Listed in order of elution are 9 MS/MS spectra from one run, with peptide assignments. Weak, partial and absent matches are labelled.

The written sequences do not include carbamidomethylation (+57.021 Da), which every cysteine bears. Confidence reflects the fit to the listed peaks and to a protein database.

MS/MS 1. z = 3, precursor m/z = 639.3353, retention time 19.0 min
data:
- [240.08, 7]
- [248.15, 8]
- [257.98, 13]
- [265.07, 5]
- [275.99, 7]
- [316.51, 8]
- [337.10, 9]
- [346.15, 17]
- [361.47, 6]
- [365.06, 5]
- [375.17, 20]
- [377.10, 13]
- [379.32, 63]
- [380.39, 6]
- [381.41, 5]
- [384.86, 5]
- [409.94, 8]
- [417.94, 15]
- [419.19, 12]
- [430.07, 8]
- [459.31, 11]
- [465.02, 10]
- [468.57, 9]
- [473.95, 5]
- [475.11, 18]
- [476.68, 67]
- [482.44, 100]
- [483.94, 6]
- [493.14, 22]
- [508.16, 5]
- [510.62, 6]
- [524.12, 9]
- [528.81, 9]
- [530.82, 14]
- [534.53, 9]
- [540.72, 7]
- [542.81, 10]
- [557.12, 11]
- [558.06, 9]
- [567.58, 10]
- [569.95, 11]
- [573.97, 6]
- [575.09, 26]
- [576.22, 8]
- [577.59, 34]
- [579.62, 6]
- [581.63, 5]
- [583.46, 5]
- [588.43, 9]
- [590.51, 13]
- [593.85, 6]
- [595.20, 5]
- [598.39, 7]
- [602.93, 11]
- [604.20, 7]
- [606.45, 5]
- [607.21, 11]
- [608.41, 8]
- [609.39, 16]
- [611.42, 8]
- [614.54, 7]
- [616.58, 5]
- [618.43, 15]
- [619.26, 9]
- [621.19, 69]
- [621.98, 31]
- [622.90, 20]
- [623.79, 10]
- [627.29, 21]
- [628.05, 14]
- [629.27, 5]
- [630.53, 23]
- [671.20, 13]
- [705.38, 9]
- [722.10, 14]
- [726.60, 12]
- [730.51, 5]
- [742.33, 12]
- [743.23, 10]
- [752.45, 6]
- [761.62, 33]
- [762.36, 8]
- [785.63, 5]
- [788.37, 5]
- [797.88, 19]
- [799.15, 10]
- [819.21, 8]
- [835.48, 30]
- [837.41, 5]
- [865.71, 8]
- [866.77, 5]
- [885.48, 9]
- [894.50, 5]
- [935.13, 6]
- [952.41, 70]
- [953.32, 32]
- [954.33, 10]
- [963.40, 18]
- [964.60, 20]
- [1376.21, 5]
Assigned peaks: y2+ (248.15), y6+ (671.20), y7+ (742.33), y9+ (952.41), y9++ (476.68), y16+++ (577.59), y17++ (894.50), b8+ (835.48), b9+ (964.60), b9++ (482.44), b16+++ (557.12), y8-H2O+ (837.41), b7-NH3+ (705.38), b17++ or y17-H2O++ (885.48), y9+ isotope (953.32)
Best hit: KGQHAAEIQ[Deamidated]PLAQSHATK
Confidence: moderate, 70%
Other candidates: KGQHAAEIQPLAQSHATK isolated at M+1, very weak, 20%
A deamidated peptide is hard to tell from a heavier isotope of the unmodified one.

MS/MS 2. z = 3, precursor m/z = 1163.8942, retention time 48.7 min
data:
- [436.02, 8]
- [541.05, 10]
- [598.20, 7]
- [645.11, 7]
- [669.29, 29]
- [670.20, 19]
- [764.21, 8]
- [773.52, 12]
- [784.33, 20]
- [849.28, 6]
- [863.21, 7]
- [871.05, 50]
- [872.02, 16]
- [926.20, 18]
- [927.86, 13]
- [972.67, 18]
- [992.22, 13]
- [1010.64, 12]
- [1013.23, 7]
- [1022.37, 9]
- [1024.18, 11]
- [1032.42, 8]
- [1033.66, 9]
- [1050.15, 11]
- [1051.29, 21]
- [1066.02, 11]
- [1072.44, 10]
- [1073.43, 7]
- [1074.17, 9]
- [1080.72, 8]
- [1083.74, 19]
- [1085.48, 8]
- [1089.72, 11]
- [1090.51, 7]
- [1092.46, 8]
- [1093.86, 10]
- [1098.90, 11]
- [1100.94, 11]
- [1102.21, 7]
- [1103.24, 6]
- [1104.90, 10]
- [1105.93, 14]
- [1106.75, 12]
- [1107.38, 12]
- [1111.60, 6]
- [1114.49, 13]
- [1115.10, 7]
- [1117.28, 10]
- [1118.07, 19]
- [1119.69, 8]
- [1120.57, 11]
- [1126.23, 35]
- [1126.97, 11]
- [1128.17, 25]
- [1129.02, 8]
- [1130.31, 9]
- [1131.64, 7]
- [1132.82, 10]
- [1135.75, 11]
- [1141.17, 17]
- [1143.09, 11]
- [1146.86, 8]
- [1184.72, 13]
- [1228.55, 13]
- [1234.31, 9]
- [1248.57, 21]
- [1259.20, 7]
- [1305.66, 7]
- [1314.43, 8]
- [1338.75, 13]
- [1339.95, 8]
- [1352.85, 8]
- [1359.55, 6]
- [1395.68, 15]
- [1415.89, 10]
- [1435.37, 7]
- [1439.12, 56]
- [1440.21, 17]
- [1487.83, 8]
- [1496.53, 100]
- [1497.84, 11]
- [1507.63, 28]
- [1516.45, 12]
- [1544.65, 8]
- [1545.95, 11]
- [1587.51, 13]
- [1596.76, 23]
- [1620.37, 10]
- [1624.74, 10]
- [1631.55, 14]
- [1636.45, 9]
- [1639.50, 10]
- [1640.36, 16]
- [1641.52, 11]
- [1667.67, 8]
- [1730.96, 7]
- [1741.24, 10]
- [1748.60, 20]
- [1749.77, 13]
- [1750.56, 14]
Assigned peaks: y5+ (598.20), y6+ (669.29), y7+ (784.33), y12+ (1228.55), y13+ (1359.55), y15+ (1544.65), y17++ (871.05), y21++ (1085.48), y25++ (1338.75), y26++ (1395.68), y27++ (1439.12), y28++ (1496.53), y30++ (1596.76), y31++ (1640.36), y31+++ (1093.86), y32+++ (1126.23), b20++ (1066.02), b21++ (1131.64)
Best hit: IPSTVDSNYQQSSVN[Deamidated]QPVNAMSSQAAN[Deamidated]ARPTPK
Confidence: very weak, 25%
Other candidates: IPSTVDSNYQQSSVNQ[Deamidated]PVNAMSSQAAN[Deamidated]ARPTPK, very weak, 20%; IPSTVDSNYQ[Deamidated]QSSVNQPVNAMSSQAAN[Deamidated]ARPTPK, very weak, 20%; IPSTVDSNYQQ[Deamidated]SSVNQPVNAMSSQAAN[Deamidated]ARPTPK, very weak, 15%; anything else, very weak, 20%
Positional isomers that this scan does not fully resolve.

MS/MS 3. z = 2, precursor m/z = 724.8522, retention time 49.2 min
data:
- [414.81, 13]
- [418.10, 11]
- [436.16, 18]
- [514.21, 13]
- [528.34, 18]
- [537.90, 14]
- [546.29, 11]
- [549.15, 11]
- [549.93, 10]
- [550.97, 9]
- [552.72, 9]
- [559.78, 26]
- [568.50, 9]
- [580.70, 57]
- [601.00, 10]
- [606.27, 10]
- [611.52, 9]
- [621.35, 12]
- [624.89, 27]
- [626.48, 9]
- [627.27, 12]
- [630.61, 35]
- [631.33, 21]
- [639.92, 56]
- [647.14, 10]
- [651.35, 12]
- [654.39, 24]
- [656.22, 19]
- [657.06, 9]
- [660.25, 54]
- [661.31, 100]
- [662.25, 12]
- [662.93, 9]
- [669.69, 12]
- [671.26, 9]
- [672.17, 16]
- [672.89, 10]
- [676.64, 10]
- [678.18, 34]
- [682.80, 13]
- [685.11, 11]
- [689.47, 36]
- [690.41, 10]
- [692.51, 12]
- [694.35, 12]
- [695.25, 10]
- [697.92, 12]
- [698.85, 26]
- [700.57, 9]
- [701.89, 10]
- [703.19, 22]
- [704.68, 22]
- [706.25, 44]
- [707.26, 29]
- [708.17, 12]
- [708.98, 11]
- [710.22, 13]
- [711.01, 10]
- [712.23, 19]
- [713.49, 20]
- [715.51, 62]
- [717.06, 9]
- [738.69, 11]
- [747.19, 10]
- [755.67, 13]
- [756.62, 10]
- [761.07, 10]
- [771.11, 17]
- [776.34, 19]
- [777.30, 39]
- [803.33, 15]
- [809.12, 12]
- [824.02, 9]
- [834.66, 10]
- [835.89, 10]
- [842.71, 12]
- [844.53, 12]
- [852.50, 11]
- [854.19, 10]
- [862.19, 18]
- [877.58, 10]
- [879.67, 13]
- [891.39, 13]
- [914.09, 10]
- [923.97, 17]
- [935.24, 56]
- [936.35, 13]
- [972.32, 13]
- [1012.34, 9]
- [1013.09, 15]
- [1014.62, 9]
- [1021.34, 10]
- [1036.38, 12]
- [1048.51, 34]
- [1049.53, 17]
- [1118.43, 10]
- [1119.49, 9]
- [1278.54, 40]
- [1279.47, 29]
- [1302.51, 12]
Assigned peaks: y3+ (436.16), y4+ (549.15), y5+ (678.18), y6+ (777.30), y8+ (935.24), y9+ (1048.51), y11+ (1278.54), y11++ (639.92), y12++ (689.47), b5+ (514.21), b7+ (672.17), b12+ (1302.51), y3-H2O+ (418.10), y5-H2O+ (660.25), precursor-H2O++ (715.51), y8+ isotope (936.35), y9+ isotope (1049.53), y11+ isotope (1279.47)
Best hit: AVN[Deamidated]DLGTVEIECK
Confidence: strong, 95%
Formula: C60H101N15O24S
Bonds covered: 9 of 12
Residues the ladder does not order: N3-D4, G6-T7, E11-C12

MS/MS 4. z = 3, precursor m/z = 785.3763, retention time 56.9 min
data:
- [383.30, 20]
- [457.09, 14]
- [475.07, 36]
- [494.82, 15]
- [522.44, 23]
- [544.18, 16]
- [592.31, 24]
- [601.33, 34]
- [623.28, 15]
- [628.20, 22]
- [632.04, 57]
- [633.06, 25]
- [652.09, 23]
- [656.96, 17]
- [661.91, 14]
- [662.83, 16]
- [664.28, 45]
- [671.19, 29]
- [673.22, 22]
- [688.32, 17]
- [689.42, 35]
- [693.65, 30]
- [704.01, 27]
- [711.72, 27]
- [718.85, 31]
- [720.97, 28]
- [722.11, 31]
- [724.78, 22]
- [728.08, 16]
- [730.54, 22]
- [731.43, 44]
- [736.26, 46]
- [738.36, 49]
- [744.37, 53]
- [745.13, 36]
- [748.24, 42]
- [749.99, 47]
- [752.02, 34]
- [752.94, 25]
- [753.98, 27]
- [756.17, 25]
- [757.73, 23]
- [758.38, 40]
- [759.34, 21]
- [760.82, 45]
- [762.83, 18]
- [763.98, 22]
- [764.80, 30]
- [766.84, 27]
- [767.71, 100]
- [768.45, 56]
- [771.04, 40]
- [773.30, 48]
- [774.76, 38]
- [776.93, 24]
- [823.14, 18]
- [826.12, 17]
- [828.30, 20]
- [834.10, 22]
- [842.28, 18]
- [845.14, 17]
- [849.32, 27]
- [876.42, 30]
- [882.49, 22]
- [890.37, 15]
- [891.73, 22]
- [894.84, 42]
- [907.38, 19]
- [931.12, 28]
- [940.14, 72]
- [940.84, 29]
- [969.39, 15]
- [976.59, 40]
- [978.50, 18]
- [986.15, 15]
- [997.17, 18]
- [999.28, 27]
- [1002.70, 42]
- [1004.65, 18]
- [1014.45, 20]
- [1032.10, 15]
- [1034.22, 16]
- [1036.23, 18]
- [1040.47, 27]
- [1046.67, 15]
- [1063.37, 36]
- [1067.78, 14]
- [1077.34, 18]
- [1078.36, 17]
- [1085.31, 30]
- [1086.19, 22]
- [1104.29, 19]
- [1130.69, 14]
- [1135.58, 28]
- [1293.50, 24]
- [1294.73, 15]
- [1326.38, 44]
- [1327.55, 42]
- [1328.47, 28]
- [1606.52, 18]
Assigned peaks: y6+ (688.32), y8+ (876.42), y11+ (1135.58), y13+ (1293.50), y16++ (776.93), y17++ (842.28), y22++ (1063.37), b7+ (671.19), b15++ (689.42), b19++ (890.37), b20++ (940.14), b21++ (1004.65), b13-H2O++ (601.33), b20-H2O++ (931.12)
Best hit: QTTAPATMSTAASGTTMGLVEQ[Deamidated]AK
Confidence: moderate, 65%
Other candidates: anything else, very weak, 35%

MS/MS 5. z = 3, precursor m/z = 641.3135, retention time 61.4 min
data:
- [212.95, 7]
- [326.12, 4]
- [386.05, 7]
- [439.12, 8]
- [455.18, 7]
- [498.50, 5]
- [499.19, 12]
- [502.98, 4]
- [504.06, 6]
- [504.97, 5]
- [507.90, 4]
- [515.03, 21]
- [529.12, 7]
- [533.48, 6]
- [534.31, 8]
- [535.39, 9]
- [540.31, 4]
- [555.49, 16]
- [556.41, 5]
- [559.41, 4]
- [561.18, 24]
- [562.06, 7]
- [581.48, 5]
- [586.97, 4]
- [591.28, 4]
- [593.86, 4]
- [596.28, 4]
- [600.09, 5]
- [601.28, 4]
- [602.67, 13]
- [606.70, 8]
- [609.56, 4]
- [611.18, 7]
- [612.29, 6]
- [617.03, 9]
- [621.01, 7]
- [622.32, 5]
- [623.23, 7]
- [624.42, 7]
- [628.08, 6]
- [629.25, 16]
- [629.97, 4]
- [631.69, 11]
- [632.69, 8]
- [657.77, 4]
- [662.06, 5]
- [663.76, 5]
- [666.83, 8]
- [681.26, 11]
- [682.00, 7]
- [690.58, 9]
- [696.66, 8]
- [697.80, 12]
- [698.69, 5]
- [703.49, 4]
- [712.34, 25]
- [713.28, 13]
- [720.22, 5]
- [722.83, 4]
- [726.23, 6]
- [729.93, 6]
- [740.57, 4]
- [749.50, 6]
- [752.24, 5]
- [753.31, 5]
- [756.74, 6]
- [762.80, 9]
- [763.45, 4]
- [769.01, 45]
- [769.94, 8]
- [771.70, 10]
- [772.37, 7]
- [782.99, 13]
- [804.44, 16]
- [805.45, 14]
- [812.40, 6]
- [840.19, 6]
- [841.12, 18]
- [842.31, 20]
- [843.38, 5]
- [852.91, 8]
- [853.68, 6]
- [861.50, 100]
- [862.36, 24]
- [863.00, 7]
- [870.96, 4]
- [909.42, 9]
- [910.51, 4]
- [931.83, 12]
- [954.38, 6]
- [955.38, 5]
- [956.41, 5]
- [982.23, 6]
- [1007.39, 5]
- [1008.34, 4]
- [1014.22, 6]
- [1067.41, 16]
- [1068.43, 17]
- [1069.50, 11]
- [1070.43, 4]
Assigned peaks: y5+ (561.18), y12++ (712.34), y13++ (769.01), y14++ (804.44), y15++ (861.50), b4+ (386.05), b5+ (499.19), b8+ (812.40), b10++ (535.39), b11++ (617.03), b12++ or b7-H2O+ (681.26), y5+ isotope (562.06)
Best hit: AENAIEALKEYEPEMGK
Confidence: very strong, 99%
Formula: C83H132N20O30S
Bonds covered: 8 of 16
Peptide ends: one end was not made by the enzyme
Residues the ladder does not order: A1-E2, E6-L8, K9-E10, P13-K17

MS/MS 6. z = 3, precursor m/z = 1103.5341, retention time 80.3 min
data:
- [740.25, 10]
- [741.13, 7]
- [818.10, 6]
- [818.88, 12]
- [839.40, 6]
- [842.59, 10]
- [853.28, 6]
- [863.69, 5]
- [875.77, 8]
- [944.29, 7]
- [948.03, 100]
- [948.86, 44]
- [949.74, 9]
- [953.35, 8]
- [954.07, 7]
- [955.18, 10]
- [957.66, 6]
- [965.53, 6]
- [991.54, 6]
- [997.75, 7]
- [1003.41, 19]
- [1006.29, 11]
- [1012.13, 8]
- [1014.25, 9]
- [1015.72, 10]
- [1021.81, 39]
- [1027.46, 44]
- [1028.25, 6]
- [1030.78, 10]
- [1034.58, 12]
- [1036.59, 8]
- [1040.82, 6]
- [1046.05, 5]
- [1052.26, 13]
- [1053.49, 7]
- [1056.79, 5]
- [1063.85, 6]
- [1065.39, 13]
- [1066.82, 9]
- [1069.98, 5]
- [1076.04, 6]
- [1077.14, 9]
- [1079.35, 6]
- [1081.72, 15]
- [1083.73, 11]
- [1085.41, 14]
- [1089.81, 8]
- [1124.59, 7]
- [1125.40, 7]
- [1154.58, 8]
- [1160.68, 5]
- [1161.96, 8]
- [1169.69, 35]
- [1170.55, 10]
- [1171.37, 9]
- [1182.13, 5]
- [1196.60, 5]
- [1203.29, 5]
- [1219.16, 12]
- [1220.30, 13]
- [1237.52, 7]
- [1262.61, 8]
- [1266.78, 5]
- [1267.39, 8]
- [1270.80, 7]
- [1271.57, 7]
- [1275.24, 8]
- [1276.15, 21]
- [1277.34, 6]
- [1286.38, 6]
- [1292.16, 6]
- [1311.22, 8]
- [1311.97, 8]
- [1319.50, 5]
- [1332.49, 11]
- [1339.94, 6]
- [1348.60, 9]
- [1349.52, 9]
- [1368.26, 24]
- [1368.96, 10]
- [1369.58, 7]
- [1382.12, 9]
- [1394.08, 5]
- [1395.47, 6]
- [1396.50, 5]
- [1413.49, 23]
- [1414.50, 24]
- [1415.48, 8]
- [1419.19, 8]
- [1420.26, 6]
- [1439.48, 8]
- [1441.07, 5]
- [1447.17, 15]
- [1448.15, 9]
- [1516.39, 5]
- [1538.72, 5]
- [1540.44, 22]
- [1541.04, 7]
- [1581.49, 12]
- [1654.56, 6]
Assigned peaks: y7+ (842.59), y17++ (948.03), y20++ (1169.69), y21++ (1219.16), y23++ (1311.22), y24++ (1368.26), y25++ (1419.19), y26++ (1447.17), y27++ (1540.44), y27+++ (1027.46), b12+ (1413.49), b28++ (1581.49), y10-NH3+ (1154.58), b7-H2O+ (740.25), y18++ or b18++ (1012.13), b12+ isotope (1414.50)
Best hit: EVWGTNALVEWQPPKDDGNSEITGYFVQK isolated at M+1
Confidence: strong, 90%
Formula: C150H219N37O48
Bonds covered: 10 of 28
Residues the ladder does not order: E1-V2, A7-L8, E10-Q12, P13-I22, T23-Q28

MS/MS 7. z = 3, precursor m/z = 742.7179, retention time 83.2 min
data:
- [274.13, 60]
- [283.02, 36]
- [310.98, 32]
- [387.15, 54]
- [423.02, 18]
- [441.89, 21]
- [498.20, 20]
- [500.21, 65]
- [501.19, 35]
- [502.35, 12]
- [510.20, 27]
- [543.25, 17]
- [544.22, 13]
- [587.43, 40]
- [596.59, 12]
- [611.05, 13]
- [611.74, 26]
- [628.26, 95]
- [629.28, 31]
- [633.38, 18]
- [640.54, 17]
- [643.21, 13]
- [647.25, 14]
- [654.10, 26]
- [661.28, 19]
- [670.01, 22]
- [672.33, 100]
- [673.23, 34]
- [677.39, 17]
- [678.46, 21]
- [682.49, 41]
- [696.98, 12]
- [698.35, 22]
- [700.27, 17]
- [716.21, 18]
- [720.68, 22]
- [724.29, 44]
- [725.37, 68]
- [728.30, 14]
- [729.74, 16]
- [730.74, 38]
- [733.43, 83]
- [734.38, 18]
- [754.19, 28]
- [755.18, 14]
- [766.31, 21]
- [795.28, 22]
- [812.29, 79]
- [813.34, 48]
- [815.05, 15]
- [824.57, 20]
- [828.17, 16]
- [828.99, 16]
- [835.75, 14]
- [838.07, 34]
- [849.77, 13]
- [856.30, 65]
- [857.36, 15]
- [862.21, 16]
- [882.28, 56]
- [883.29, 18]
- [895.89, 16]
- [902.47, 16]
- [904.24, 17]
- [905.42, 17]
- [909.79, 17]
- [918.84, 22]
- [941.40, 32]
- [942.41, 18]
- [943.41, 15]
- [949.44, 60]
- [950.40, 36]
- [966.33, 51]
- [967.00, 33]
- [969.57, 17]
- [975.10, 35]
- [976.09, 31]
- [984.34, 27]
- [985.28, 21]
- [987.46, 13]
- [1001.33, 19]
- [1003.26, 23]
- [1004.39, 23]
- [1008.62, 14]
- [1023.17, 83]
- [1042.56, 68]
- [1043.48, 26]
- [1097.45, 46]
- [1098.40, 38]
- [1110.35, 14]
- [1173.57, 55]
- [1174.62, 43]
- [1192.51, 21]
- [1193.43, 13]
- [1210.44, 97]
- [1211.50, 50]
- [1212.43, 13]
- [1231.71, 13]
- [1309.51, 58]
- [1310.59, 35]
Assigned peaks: y4+ (510.20), y6+ (754.19), y7+ (882.28), y7++ (441.89), y10++ (611.74), y11++ (661.28), y16++ (918.84), b6+ (677.39), b9+ (1004.39), b11+ (1231.71), b16++ (902.47), y6+ isotope (755.18), y7+ isotope (883.29)
Best hit: IYLTADN[Deamidated]LVLNLQDESFTR
Confidence: very weak, 35%
Other candidates: IYLTADNLVLNLQDESFTR isolated at M+1, very weak, 25%; IYLTADNLVLN[Deamidated]LQDESFTR, very weak, 5%; anything else, very weak, 35%

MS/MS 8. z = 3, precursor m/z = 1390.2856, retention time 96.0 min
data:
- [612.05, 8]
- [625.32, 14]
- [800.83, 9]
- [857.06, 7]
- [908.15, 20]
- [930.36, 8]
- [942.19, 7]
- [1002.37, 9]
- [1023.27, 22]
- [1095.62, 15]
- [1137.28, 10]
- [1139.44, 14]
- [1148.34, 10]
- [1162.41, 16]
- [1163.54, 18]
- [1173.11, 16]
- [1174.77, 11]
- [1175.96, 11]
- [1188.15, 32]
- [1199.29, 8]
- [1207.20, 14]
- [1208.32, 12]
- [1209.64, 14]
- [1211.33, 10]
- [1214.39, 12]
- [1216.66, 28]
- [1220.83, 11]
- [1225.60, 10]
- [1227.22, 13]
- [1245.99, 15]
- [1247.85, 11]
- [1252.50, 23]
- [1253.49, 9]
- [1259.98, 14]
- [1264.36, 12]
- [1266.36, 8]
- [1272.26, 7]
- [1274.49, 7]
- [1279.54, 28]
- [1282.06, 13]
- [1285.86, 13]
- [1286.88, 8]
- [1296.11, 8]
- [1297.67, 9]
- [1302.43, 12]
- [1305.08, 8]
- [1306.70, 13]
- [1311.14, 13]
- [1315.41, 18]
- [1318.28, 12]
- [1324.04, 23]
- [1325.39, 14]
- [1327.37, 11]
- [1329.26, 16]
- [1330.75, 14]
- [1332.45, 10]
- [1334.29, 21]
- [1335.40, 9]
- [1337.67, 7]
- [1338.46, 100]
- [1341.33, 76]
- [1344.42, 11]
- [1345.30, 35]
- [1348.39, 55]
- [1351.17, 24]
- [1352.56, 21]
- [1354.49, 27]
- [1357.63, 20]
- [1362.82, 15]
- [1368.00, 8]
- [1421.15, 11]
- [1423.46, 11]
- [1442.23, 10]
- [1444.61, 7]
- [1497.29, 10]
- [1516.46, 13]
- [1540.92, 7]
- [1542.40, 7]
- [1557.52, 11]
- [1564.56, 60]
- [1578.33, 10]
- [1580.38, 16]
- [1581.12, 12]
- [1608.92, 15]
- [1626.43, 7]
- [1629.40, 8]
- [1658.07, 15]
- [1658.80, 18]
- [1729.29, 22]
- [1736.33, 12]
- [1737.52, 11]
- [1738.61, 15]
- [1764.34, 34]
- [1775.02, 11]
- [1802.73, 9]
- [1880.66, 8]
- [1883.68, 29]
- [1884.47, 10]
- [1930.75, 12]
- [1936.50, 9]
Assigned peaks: y5+ (625.32), y10+ (1139.44), y22++ (1216.66), y23++ (1266.36), y28++ (1564.56), b15+ (1883.68), b19++ (1162.41), b24++ (1421.15), b29++ (1658.07), b33++ (1880.66), b8-H2O+ (1023.27)
Best hit: DKCPCCYGPLECPVFPTELAFALDTSEGVTQDTFSR isolated at M+1
Confidence: moderate, 75%
Other candidates: anything else, very weak, 25%

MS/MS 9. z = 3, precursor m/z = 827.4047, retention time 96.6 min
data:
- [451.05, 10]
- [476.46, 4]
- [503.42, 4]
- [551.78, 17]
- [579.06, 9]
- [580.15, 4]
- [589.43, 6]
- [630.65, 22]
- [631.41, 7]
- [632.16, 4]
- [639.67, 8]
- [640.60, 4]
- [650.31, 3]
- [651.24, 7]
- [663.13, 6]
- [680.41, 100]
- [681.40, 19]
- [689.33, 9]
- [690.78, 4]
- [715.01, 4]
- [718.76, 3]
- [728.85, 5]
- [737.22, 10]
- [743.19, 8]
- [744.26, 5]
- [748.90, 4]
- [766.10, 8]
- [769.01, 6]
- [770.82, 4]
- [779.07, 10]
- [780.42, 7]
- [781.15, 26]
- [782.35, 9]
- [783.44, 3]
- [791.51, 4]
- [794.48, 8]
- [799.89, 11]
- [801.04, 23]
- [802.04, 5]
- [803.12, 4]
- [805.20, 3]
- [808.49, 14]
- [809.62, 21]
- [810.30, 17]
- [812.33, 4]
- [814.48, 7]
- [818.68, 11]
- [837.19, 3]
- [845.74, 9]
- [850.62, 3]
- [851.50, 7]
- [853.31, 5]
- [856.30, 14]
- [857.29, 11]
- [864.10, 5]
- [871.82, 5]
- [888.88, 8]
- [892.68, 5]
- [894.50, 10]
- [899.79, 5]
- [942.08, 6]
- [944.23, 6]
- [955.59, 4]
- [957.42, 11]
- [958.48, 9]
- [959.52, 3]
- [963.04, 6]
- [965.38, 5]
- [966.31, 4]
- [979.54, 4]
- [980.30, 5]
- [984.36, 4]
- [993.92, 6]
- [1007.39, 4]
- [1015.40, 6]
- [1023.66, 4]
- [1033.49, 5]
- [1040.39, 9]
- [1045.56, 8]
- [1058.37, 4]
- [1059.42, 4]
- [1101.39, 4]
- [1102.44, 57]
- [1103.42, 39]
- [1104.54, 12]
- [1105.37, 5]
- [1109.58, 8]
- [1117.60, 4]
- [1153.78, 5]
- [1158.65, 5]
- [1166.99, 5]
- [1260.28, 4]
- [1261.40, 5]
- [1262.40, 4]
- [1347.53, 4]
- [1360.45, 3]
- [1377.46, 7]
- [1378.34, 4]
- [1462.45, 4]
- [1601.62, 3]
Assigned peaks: y5+ (651.24), y9+ (1102.44), y9++ (551.78), b7+ (851.50), b11++ (689.33), b13++ (794.48), b16++ (979.54), b18++ (1109.58), b11-H2O++ (680.41), y9+ isotope (1103.42)
Best hit: HGWEELVYYTVPLIQEMESR isolated at M+1
Confidence: strong, 85%
Other candidates: anything else, very weak, 15%
Formula: C113H167N27O34S
Bonds covered: 6 of 19
Residues the ladder does not order: H1-V7, Y8-V11, P12-L13, I14-Q15, M17-E18, S19-R20

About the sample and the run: The protease used was trypsin. The experiment used CID for fragmentation. The fragment scans are low resolution (about ±0.5 m/z).